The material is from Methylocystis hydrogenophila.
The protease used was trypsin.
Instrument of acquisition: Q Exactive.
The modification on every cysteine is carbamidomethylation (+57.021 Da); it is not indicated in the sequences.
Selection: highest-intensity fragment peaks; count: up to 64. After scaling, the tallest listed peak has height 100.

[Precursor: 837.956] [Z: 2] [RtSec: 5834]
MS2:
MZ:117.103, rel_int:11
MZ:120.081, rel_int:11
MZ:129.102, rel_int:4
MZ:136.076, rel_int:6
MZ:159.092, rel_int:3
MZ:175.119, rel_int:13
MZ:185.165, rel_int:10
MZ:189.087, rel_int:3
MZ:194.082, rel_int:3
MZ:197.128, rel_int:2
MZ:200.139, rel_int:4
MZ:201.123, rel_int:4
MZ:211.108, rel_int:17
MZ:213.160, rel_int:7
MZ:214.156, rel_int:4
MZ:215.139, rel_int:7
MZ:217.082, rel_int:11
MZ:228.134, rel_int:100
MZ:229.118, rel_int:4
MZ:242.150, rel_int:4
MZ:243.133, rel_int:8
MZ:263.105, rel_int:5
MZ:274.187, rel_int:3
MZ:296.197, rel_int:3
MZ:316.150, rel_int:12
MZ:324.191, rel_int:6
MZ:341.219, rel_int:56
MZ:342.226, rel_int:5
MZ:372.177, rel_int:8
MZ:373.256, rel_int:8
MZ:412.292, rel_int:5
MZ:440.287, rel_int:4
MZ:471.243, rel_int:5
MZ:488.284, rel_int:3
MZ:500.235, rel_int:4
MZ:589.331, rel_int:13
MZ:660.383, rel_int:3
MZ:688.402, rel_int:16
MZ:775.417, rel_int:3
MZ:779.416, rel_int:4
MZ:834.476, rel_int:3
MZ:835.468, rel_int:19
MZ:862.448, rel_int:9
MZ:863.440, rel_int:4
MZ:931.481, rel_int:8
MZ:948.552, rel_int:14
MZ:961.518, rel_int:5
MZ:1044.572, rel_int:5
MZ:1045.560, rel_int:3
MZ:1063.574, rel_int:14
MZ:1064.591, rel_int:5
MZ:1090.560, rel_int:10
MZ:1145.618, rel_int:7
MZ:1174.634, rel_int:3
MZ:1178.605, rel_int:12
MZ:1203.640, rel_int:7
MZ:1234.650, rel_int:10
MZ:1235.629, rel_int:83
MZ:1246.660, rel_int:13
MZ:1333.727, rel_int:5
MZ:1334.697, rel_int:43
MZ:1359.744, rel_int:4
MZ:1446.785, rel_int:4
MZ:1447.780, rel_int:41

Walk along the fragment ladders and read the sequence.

The precursor m/z of 837.956 at charge 2+ translates to a neutral mass of 1673.897 Da.

Here is the y series, read from the C-terminus and starting from water plus a proton (19.018):
y1 175.119: +156.101 = R
y2 274.187: +99.068 = V
y3 373.256: +99.069 = V
y4 488.284: +115.028 = a gap consistent with D
y5 589.331: +101.047 = T
y6 688.402: +99.071 = V
y7 835.468: +147.066 = F
y8 948.552: +113.084 = L/I
y9 1063.574: +115.022 = D
y10 1178.605: +115.031 = D
y11 1235.629: +57.024 = G
y12 1334.697: +99.068 = V
y13 1447.780: +113.083 = L/I
Step from the final y ion to the whole peptide (MH+): 227.12 = a gap that could be A + R, or L/I + N, or Q + V

The b-ion series, read from the N-terminus, with a start of 1.007 (one proton):
b2 228.134: +227.127 = a gap that could be A + R, or L/I + N, or Q + V
b3 341.219: +113.085 = L/I
b4 440.287: +99.068 = V

So far the sequence reads {227.127}LVGDDLFVT{115.028}VVR, with masses in place of the unread parts. L = Leu or Ile.

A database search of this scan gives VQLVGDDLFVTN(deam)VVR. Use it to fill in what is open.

227.127 = VQ (calculated 227.127)
115.028 = N(deam) (calculated 115.027)
The whole peptide comes to 1673.899 Da, against 1673.897 measured.

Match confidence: very high
Fragment matches:
mz,ion
120.081,F immonium
175.119,y1
185.165,int. LV-CO
189.087,int. TN(deam)-CO
200.139,a2
201.123,int. VT
211.108,b2-NH3
213.160,int. LV
214.156,int. QL-CO
217.082,int. TN(deam)
228.134,b2
229.118,int. DL
242.150,int. QL
274.187,y2
316.150,int. VTN(deam)
324.191,b3-NH3
341.219,b3
373.256,y3
412.292,a4
440.287,b4
488.284,y4
589.331,y5
688.402,y6
779.416,y14-H2O++
835.468,y7
948.552,y8
1045.560,y9-H2O
1063.574,y9
1178.605,y10
1235.629,y11
1334.697,y12
1447.780,y13